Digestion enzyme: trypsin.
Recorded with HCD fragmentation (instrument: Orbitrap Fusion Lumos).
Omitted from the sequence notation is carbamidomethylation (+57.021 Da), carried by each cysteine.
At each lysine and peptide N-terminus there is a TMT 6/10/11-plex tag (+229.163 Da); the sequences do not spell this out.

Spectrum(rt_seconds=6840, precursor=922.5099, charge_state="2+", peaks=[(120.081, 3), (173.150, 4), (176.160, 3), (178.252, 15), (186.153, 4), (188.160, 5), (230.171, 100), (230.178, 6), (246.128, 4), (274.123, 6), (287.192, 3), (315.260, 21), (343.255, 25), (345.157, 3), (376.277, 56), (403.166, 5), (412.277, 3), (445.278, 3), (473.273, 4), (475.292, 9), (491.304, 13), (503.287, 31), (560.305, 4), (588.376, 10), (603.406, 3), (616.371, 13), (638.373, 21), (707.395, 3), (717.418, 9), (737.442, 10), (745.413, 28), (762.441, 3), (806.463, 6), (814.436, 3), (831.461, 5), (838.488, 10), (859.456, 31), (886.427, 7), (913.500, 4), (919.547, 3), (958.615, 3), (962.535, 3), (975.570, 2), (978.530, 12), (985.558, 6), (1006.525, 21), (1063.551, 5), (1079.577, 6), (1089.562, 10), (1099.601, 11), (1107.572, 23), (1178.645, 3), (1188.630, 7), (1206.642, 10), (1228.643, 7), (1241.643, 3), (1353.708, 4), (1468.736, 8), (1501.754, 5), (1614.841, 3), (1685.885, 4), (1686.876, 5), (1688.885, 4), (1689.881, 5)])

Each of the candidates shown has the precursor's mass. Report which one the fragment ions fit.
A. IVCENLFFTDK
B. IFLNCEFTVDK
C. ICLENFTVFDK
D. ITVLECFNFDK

C
Tally of matched b and y ions: 6 for A, 9 for B, 19 for C and 8 for D.

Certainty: confident, 99%
Labelled peaks:
120.081 → imm(F)
230.171 → tag ion
246.128 → CL-CO internal
274.123 → CL internal
315.260 → a1
343.255 → b1
376.277 → y1
403.166 → CLE internal
475.292 → a2
491.304 → y2
503.287 → b2
588.376 → a3
616.371 → b3
638.373 → y3
717.418 → a4
737.442 → y4
745.413 → b4
831.461 → a5
838.488 → y5
859.456 → b5
913.500 → precursor-H2O(2+)
978.530 → a6
985.558 → y6
1006.525 → b6
1079.577 → a7
1089.562 → b7-H2O
1099.601 → y7
1107.572 → b7
1178.645 → a8
1188.630 → b8-H2O
1206.642 → b8
1228.643 → y8
1353.708 → b9
1468.736 → b10
1501.754 → y10
Likely co-fragmented peptide: GWSPNDLLENLK, 2+, precursor 922.52. Ions: b2 473.273, b3 560.305, y3 603.406, b6 886.427, y6 958.615, b9 1241.643